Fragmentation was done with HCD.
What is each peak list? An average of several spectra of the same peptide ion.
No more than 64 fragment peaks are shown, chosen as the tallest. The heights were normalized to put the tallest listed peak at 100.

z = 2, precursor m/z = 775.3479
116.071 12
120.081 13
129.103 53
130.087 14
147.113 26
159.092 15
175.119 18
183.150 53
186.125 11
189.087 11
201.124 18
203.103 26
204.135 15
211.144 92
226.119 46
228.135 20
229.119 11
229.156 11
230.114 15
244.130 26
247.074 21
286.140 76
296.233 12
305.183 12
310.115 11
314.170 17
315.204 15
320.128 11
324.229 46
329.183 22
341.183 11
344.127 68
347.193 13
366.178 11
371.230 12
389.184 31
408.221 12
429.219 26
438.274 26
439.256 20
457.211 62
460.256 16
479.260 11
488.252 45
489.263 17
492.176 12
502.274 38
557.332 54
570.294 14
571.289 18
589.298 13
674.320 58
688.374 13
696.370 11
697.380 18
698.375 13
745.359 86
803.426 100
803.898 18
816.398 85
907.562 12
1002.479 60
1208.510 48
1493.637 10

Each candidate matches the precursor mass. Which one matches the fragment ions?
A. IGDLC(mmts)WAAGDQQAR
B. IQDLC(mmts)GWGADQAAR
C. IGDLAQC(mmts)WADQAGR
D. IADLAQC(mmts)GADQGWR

A = IGDLC(mmts)WAAGDQQAR. Matched fragment ions of the b and y series: 7 for A, 1 for B, 2 for C and 1 for D.

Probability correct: 0.99
Fragment ions:
745.36 y7
816.40 y8
286.14 b3
1002.48 y9
674.32 y6
502.27 y4
175.12 y1
159.09 immonium W